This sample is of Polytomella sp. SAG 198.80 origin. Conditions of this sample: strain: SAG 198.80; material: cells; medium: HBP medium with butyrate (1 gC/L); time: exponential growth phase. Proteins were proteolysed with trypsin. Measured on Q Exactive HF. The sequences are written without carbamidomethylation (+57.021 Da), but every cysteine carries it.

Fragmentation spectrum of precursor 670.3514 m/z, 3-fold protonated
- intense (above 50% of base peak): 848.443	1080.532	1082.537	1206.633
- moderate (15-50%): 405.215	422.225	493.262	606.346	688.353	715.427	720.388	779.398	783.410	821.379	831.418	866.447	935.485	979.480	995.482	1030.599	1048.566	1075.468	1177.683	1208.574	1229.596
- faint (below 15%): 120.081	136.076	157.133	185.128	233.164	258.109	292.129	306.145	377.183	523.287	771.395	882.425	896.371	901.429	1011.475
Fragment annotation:
422.225: y4
493.262: y5 +A
606.346: y6 +I
720.388: y7 +N
848.443: y8 +Q
979.480: y9 +M
1080.532: y10 +T
185.128: b2 +IA
831.418: y8-NH3
157.133: a2
306.145: internal-AAY
377.183: internal-AAYA
136.076: Imm-Y
Suggested sequence: IAAYAPTLGATMQNIASSTK
Chance of being right: 90%
Modified residues: none | Elemental formula: C87H145N23O29S | Intensity explained: 39% | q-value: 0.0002 | From protein: Uncharacterized protein (PPAR00522_LOCUS11476, A0A7S0UXZ8) | Position in protein: 376-395